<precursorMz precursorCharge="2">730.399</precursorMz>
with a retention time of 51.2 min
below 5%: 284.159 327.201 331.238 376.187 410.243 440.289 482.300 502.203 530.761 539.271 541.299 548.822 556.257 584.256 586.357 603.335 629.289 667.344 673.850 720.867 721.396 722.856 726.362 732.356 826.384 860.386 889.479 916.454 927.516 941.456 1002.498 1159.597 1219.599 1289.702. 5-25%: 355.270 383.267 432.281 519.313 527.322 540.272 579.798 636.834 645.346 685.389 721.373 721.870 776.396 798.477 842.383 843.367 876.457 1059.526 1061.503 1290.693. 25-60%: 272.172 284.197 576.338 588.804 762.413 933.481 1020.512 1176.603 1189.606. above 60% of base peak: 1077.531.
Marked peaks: 331.238 [y3], 432.281 [y4], 519.313 [y5], 576.338 [y6], 762.413 [y7], 876.457 [y8], 933.481 [y9], 1020.512 [y10], 1077.531 [y11], 539.271 [y11++], 1176.603 [y12], 588.804 [y12++], 1289.702 [y13], 645.346 [y13++], 284.197 [b3], 383.267 [b4], 440.289 [b5], 527.322 [b6], 916.454 [y9-NH3], 1002.498 [y10-H2O], 1059.526 [y11-H2O], 530.761 [y11-NH3++], 579.798 [y12-H2O++], 636.834 [y13-NH3++], 355.270 [a4], 721.396 [p-H2O++]
Best hit: VAIVGSGNWGSTIAK
Confidence in the match: 0.99
Could also be: none
Modifications: none; Chemical formula: C65H106N18O20; Explained intensity: 67%; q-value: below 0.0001; Measured neutral mass: 1458.783 Da; Stretches of unproven order: V1-A2, I13-K15

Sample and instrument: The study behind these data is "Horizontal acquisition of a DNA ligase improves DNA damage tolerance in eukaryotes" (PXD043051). The analysed material came from Adineta vaga. The sample: material: whole animal soluble protein extract. The digest was prepared with trypsin. MS instrument: timsTOF Pro.